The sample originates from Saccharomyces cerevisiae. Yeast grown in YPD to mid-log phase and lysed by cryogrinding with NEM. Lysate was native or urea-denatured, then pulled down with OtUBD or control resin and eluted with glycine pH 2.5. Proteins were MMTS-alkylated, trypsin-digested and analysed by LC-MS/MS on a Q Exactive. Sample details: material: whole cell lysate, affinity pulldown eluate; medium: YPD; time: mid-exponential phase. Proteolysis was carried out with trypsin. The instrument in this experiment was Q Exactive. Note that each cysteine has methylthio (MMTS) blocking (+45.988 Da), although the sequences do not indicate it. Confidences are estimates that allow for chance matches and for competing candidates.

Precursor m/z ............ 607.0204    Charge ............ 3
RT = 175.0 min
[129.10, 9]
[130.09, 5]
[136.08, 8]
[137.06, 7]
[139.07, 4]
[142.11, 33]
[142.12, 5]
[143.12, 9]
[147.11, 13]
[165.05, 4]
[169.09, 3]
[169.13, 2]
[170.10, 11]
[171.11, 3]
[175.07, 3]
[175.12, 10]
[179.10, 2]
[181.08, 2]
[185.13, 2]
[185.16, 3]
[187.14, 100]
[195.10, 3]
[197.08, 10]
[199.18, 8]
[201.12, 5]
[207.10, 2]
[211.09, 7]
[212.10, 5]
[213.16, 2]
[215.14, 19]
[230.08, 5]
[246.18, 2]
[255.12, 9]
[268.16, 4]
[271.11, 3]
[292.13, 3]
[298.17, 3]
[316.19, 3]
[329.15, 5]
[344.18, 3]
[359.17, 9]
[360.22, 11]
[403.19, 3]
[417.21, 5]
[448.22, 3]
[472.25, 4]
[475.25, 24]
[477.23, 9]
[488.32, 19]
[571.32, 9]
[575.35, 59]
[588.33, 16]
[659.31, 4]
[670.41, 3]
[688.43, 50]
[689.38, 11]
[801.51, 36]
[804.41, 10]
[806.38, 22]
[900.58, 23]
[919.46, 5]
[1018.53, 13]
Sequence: VGYQPNFLVLISSLIR (near certain)
PTMs: none
Monoisotopic mass: 1818.0404 Da
Intensity explained: 40%
Backbone bonds with an ion: 9 of 15
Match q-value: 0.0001
Protein: Clathrin heavy chain (CHC1, P22137)
Peak annotations:
[129.10, 9] = a2
[130.09, 5] = ?
[136.08, 8] = Imm-Y
[137.06, 7] = ?
[139.07, 4] = ?
[142.11, 33] = ?
[142.12, 5] = ?
[143.12, 9] = ?
[147.11, 13] = ?
[165.05, 4] = ?
[169.09, 3] = ?
[169.13, 2] = ?
[170.10, 11] = ?
[171.11, 3] = ?
[175.07, 3] = ?
[175.12, 10] = y1
[179.10, 2] = ?
[181.08, 2] = ?
[185.13, 2] = ?
[185.16, 3] = ?
[187.14, 100] = ?
[195.10, 3] = ?
[197.08, 10] = ?
[199.18, 8] = ?
[201.12, 5] = ?
[207.10, 2] = ?
[211.09, 7] = ?
[212.10, 5] = ?
[213.16, 2] = ?
[215.14, 19] = ?
[230.08, 5] = ?
[246.18, 2] = ?
[255.12, 9] = ?
[268.16, 4] = ?
[271.11, 3] = ?
[292.13, 3] = ?
[298.17, 3] = ?
[316.19, 3] = ?
[329.15, 5] = ?
[344.18, 3] = ?
[359.17, 9] = int PNF
[360.22, 11] = ?
[403.19, 3] = ?
[417.21, 5] = ?
[448.22, 3] = b4
[472.25, 4] = int PNFL
[475.25, 24] = ?
[477.23, 9] = ?
[488.32, 19] = y4
[571.32, 9] = ?
[575.35, 59] = y5
[588.33, 16] = ?
[659.31, 4] = b6
[670.41, 3] = y6-H2O
[688.43, 50] = y6
[689.38, 11] = ?
[801.51, 36] = y7
[804.41, 10] = ?
[806.38, 22] = b7
[900.58, 23] = y8
[919.46, 5] = b8
[1018.53, 13] = b9